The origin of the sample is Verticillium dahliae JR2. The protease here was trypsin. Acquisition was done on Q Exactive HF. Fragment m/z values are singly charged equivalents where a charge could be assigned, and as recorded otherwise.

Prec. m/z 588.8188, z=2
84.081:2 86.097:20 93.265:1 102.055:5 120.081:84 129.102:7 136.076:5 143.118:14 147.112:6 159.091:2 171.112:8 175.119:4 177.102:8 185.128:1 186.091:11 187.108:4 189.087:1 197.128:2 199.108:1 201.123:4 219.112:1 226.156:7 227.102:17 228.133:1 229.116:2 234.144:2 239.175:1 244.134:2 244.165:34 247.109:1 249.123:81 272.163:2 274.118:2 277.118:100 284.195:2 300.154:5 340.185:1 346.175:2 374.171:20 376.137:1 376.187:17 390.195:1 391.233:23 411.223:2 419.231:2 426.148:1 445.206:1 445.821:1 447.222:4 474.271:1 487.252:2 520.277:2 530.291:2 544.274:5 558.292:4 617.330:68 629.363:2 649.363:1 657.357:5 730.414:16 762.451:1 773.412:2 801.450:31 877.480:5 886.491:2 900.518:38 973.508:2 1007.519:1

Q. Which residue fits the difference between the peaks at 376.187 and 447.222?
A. Observed 71.035, residue mass 71.037, matched to alanine (A).

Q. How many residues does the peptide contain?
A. It has 10 residues.

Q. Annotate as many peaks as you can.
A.
- imm(K-NH3), 84.081
- imm(L/I), 86.097
- imm(E), 102.055
- imm(F), 120.081
- y1-H2O+, 129.102
- internal VA-CO, 143.118
- y1+, 147.112
- internal VA, 171.112
- internal AL, 185.128
- internal PE-CO, 199.108
- internal EV-CO, 201.123
- y2-H2O+, 226.156
- internal PE, 227.102
- internal EV, 229.116
- y2+, 244.165
- a2+, 249.123
- b2+, 277.118
- internal VAL, 284.195
- internal EVA, 300.154
- internal LPE, 340.185
- internal PEF, 374.171
- b3+, 376.187
- y3+, 391.233
- internal ALPE, 411.223
- a4+, 419.231
- b4+, 447.222
- internal LPEF, 487.252
- y4+, 520.277
- y5+, 617.330
- a6+, 629.363
- b6+, 657.357
- y6+, 730.414
- y7+, 801.450
- y8+, 900.518

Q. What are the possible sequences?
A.
  FEVALPEFPK (0.99)

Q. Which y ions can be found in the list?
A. y1, y2, y3, y4, y5, y6, y7 and y8.